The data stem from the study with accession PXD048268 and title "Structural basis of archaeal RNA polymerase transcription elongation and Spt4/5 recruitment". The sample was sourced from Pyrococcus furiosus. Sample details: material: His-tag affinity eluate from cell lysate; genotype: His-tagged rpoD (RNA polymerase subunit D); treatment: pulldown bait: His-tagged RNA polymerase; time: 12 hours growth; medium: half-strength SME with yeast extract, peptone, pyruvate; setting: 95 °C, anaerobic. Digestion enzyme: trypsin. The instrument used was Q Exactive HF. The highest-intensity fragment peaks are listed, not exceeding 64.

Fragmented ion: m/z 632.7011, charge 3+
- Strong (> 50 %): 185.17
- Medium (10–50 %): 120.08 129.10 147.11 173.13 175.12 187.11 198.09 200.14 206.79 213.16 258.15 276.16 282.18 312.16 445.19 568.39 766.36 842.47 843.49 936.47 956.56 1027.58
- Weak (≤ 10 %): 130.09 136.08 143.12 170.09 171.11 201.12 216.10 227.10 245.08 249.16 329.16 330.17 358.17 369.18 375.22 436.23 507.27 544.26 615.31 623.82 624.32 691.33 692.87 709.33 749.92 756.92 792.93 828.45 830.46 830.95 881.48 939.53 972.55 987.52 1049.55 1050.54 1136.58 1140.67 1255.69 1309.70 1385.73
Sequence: VIVSIEDIAPNRTLVEK
Confidence: confident
Elemental formula: C84H146N22O27 | Calculated mass: 1895.0728 Da | Error: +4.6 ppm | Intensity explained: 56% | Cleavages seen: 10 of 16 | Protein match: DNA-directed RNA polymerase subunit beta (PF1564, Q8U0M3) | Precursor neutral mass: 1895.081 Da
Interpreted peaks: {"y(1)+": 147.11, "y(2)+": 276.16, "y(3)+": 375.22, "y(8)+": 956.56, "y(9)+": 1027.58, "y(10)+": 1140.67, "y(11)+": 1255.69, "y(12)++": 692.87, "y(14)++": 792.93, "y(15)++": 842.47, "b(2)+": 213.16, "y(1)-H2O+": 129.10, "y(1)-NH3+": 130.09, "y(2)-H2O+": 258.15, "y(8)-NH3+": 939.53, "a(2)+": 185.17, "int(SI-CO)": 173.13, "int(VS)": 187.11, "int(SI)": 201.12, "int(ED)": 245.08, "int(IAP)": 282.18, "int(SIE-H2O)": 312.16, "int(SIE)": 330.17, "int(SIED)": 445.19}